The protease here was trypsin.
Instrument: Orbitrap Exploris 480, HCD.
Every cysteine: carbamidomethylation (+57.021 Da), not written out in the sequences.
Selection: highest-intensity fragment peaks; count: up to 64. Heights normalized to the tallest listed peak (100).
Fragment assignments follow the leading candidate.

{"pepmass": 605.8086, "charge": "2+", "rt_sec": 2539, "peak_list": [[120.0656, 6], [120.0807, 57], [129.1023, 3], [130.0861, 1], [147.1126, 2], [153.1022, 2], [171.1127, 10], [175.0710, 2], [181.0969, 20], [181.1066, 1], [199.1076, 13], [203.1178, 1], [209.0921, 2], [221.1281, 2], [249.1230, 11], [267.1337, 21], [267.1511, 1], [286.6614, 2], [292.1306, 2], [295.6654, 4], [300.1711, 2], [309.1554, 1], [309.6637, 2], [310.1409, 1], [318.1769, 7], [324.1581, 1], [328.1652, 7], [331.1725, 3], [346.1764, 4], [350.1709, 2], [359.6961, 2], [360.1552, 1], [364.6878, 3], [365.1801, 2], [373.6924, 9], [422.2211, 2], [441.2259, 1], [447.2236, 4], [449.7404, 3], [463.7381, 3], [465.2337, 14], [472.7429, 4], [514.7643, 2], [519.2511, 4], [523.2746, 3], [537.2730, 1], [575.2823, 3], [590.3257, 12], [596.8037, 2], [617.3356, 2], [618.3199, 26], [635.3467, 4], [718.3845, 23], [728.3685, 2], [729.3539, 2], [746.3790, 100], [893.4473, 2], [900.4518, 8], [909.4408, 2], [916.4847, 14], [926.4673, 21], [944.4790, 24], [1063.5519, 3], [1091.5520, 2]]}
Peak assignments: 120.0656 -> y1, 267.1337 -> y2, 465.2337 -> y4, 175.0710 -> b2, 331.1725 -> b3, 519.2511 -> b5, 618.3199 -> b6, 309.6637 -> b6^2, 746.3790 -> b7, 373.6924 -> b7^2, 422.2211 -> b8^2, 944.4790 -> b9, 472.7429 -> b9^2, 1091.5520 -> b10, 249.1230 -> y2-H2O, 350.1709 -> y3-H2O, 447.2236 -> y4-H2O, 575.2823 -> y5-H2O, 728.3685 -> b7-H2O, 729.3539 -> b7-NH3, 364.6878 -> b7-H2O^2, 365.1801 -> b7-NH3^2, 926.4673 -> b9-H2O, 463.7381 -> b9-H2O^2, 537.2730 -> b10-H2O^2, 590.3257 -> a6, 718.3845 -> a7, 916.4847 -> a9, 1063.5519 -> a10, 596.8037 -> p-H2O^2, 171.1127 -> internal-PT-CO, 181.0969 -> internal-PT-H2O, 199.1076 -> internal-PT, 328.1652 -> internal-PTF-H2O, 346.1764 -> internal-PTF, 120.0807 -> immonium F
Suggested sequence: SSRTSVQPTFT - high, 99%
Modifications: none | Formula: C51H83N15O19 | Calculated mass: 1209.5990 Da | Matched intensity: 87% | Cleavages seen: 8 of 10 | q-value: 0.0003 | Specificity: one end was not made by the enzyme | Order not shown by the fragments: T4-S5